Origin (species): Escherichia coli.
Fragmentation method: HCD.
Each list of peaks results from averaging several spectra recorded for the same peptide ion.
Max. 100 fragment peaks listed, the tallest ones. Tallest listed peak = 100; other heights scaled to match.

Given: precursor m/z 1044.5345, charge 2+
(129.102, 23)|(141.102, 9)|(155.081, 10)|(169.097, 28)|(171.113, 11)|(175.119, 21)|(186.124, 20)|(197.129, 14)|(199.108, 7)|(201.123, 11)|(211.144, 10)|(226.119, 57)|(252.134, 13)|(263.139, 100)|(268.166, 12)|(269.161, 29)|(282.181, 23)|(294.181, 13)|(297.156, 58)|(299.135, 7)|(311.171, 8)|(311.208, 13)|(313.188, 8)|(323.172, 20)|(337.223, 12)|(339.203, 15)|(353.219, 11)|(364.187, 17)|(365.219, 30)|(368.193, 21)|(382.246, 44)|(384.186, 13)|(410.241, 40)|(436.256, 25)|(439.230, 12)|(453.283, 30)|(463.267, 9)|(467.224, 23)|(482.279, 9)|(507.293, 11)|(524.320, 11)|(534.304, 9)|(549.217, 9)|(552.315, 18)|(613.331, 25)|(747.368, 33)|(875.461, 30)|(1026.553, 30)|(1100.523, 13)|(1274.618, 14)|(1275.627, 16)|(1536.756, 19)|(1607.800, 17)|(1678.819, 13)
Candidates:
1. AGPALAAGC[+57.0215]TMVLKPASQTPF (confidence 0.99)
Elemental formula: C92H150N24O27S2 | Matched intensity: 53% | Protein: Succinate-semialdehyde dehydrogenase [NADP(+)] GabD (gabD, P25526) | Order not fixed by the main ion series: A1-P3, G8-V12, P15-Q18, P20-F21
Peaks accounted for: 226.12 -> b3; 263.14 -> y2; 269.16 -> a4; 282.18 -> int(PAL); 297.16 -> b4; 313.19 -> int(LAAG); 339.20 -> int(GPAL); 353.22 -> int(PALA); 364.19 -> y3; 382.25 -> a5; 384.19 -> int(PASQ); 410.24 -> b5; 463.27 -> b6-H2O; 524.32 -> a7; 534.30 -> b7-H2O; 552.32 -> b7; 747.37 -> y7; 875.46 -> y8; 1100.52 -> b12; 1536.76 -> y14; 1607.80 -> y15; 1678.82 -> y16